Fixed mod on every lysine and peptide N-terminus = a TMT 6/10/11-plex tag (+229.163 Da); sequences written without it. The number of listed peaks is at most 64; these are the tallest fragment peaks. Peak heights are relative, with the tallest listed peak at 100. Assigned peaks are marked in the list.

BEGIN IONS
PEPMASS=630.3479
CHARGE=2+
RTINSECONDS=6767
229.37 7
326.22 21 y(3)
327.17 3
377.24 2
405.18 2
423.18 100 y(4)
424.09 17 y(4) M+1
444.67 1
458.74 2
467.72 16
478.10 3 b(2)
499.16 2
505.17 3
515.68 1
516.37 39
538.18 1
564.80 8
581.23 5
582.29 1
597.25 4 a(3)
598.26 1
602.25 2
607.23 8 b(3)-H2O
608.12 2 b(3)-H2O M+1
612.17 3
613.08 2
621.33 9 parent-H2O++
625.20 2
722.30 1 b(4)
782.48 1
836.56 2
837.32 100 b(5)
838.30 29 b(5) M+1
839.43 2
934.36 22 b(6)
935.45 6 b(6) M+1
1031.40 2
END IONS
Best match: FTFPDPPPL
Conf.: high, 99%
Formula: C60[13C]4H91N10[15N]O15
Calculated monoisotopic mass: 1258.6801 Da
Share of listed intensity explained: 75%
Species: Homo sapiens
Cleavage: one end was not made by the enzyme
Order not shown by the fragments: F1-T2, F3-P4, P7-L9

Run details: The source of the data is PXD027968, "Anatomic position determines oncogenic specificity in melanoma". Origin (species): Homo sapiens. The sample: strain: WM3918; material: melanoma cells; genotype: CRKL overexpression; extract: anti-V5 immunoprecipitation; multiplexed groups: V5-tagged CRKL bait (6 replicates) and untagged CRKL control (5 replicates). The digest was prepared with trypsin. Acquisition details: instrument Orbitrap Fusion Lumos, fragmentation CID. Low-resolution MS/MS; allow 0.5 m/z on fragment masses.